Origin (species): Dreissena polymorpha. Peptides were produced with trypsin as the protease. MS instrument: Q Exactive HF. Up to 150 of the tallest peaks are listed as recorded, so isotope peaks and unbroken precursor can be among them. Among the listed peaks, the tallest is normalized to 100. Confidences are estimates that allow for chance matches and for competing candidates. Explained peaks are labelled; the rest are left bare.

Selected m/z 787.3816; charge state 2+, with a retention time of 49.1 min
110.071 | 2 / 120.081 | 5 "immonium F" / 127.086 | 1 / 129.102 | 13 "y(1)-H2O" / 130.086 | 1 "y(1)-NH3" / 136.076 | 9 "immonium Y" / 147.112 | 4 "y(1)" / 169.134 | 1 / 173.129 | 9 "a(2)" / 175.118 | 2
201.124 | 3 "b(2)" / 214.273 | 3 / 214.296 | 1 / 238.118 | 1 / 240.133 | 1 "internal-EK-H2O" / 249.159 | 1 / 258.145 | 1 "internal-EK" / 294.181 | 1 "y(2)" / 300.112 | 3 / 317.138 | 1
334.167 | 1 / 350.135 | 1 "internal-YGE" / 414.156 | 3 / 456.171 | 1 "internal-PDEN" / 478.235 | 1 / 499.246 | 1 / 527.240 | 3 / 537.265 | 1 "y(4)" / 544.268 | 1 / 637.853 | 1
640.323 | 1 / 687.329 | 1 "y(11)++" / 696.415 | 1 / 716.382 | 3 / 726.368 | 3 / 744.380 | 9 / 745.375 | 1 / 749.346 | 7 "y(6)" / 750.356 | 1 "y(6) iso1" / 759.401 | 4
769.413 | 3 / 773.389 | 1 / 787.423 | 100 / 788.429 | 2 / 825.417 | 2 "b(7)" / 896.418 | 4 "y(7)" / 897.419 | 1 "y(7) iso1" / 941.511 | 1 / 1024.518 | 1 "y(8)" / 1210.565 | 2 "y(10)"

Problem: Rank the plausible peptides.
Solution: SIYGEKFPDENFK (0.99)

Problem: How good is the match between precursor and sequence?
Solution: Theory gives m/z 787.3803; the error is then +1.7 ppm.

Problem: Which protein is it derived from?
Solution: Peptidyl-prolyl cis-trans isomerase (DPMN_109591, A0A9D4QN57), residues 107 to 119.

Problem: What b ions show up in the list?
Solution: b2 and b7.